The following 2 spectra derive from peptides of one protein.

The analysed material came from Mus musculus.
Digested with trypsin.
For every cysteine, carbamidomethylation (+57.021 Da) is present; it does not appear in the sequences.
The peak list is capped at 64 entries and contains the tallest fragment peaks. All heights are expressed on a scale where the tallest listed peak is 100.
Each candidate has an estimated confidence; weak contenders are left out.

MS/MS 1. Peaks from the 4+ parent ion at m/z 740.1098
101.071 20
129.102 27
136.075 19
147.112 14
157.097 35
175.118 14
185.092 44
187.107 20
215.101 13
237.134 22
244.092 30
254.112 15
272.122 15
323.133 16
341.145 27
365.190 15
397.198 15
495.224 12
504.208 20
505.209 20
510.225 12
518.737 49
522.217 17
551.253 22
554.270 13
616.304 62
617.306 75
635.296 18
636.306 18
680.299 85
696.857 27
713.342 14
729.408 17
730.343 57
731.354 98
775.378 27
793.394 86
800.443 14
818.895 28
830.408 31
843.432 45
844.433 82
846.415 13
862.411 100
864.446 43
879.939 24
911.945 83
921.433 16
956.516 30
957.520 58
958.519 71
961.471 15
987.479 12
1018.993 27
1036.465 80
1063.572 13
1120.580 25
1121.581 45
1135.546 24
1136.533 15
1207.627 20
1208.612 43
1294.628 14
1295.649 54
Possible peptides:
#1 VHQGEELQDVVSSNQEDAKAPTM[Oxidation]TSLK	99%
Annotated peaks: {"y1": 147.11, "y8": 864.45, "y10": 1063.57, "y14^2": 775.38, "y15^2": 818.90, "y16^2": 862.41, "y17^2": 911.95, "y18^2": 961.47, "y19^2": 1018.99, "b2": 237.13, "b3": 365.19, "b5": 551.25, "b6": 680.30, "b7^2": 397.20, "b8": 921.43, "b9": 1036.47, "b9^2": 518.74, "b10": 1135.55, "y1-18": 129.10, "y7-64": 729.41, "y8-64": 800.44, "y16-64^2": 830.41, "y17-64^2": 879.94, "b9-17^2": 510.23, "imm Q": 101.07}
Probable second peptide in the scan: SPSSYLLNPQSER, 2+, precursor 739.37. Ions: y1 175.12, b2 185.09, b3 272.12, b5 522.22, y5 616.30, y6 730.34, y7 843.43, y8 956.52

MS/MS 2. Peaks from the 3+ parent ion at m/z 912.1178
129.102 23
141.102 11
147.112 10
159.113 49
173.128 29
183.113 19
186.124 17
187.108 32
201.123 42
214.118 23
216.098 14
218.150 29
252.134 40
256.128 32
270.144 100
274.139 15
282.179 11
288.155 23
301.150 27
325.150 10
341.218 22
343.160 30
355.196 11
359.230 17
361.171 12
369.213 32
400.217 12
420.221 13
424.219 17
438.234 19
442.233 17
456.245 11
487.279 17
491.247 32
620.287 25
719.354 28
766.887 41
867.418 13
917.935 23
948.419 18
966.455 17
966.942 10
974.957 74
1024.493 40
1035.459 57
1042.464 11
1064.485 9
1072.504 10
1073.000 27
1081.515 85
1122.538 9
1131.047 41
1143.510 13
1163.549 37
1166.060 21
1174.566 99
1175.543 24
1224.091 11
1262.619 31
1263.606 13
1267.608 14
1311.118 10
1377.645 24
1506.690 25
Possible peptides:
#1 ISSVSVNVNTNLEDVKSNDVEGSEAK	99%
Annotated peaks: {"y1": 147.11, "y2": 218.15, "y5": 491.25, "y6": 620.29, "y7": 719.35, "y9": 948.42, "y10": 1035.46, "y11": 1163.55, "y12": 1262.62, "y13": 1377.65, "y14": 1506.69, "y16^2": 867.42, "y17^2": 917.94, "y18^2": 974.96, "y19^2": 1024.49, "y20^2": 1081.52, "y21^2": 1131.05, "y22^2": 1174.57, "y23^2": 1224.09, "y24^2": 1267.61, "y25^2": 1311.12, "b2": 201.12, "b3": 288.16, "b21^2": 1122.54, "y1-18": 129.10, "y18-17^2": 966.46, "y20-18^2": 1072.50, "y20-17^2": 1073.00, "y22-17^2": 1166.06, "b2-18": 183.11, "b3-18": 270.14, "b4-18": 369.21, "b5-18": 456.25, "a2": 173.13, "internal-SV-28": 159.11, "internal-VN-28": 186.12, "internal-SV": 187.11, "internal-VN": 214.12, "internal-NT": 216.10, "internal-SSV-18": 256.13, "internal-SSV": 274.14, "internal-SVN": 301.15, "internal-SSVS": 361.17, "internal-VSVN": 400.22}

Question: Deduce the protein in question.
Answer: Solute carrier family 26 member 6 (Slc26a6, Q8CIW6).

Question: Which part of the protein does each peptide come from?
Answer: ISSVSVNVNTNLEDVKSNDVEGSEAK (606-631), VHQGEELQDVVSSNQEDAKAPTMTSLK (632-658).

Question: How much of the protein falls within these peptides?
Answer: Out of 758 residues, 53; that is 7%.